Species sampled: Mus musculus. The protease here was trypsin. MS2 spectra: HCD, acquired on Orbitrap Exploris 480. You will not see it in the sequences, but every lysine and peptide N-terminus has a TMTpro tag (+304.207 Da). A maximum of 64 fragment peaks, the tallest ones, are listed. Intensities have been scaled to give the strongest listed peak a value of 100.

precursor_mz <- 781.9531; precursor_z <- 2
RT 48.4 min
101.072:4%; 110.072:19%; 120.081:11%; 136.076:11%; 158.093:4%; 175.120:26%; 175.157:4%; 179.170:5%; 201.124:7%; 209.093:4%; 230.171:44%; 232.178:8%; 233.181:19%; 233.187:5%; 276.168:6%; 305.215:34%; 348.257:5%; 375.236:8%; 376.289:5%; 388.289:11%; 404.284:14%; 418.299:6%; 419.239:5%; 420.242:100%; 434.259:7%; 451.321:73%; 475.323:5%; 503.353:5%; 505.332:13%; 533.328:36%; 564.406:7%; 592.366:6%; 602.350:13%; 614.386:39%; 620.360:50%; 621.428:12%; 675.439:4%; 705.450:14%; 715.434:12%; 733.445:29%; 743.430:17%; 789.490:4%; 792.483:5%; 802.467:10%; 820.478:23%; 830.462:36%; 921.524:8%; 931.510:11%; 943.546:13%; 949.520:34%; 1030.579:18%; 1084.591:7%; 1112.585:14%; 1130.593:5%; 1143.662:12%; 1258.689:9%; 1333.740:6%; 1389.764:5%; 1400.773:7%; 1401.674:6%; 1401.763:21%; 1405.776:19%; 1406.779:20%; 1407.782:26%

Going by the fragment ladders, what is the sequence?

The precursor has m/z 781.9531 and charge 2+, which gives a neutral mass of 1561.892 Da.

Reading the y ions from the C-terminus, with water plus a proton (19.018) as the start:
y1 451.321: +432.303 = K(+304.21)
y2 614.386: +163.065 = Y
y3 743.430: +129.044 = E
y4 830.462: +87.032 = S
y5 943.546: +113.084 = L/I
y6 1030.579: +87.033 = S
y7 1143.662: +113.083 = L/I
Subtract the last y ion from the whole peptide (MH+): 419.24 = D with the terminal +304.21

b-ion series, N-terminus onward, starting at 1.007 (a proton):
b1 420.242: +419.235 = D with the terminal +304.21
b2 533.328: +113.086 = L/I
b3 620.360: +87.032 = S
b4 733.445: +113.085 = L/I
b5 820.478: +87.033 = S
b6 949.520: +129.042 = E
b7 1112.585: +163.065 = Y
Gap from the last b ion to MH+ - H2O: 432.30 = K(+304.21)

The peptide DISLSEYK is the match, with a theoretical mass of 1561.885 Da. The ladders do not distinguish L from I.

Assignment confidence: 99%
Fragment ions:
420.242	b1
451.321	y1
620.360	b3
614.386	y2
533.328	b2
830.462	y4
949.520	b6
305.215	cleaved tag
733.445	b4
820.478	b5
1030.579	y6
743.430	y3
705.450	a4
1112.585	b7
505.332	a2
943.546	y5
602.350	b3-H2O
1143.662	y7
715.434	b4-H2O
136.076	imm(Y)
931.510	b6-H2O
802.467	b5-H2O
921.524	a6
201.124	internal IS
1084.591	a7
592.366	a3
792.483	a5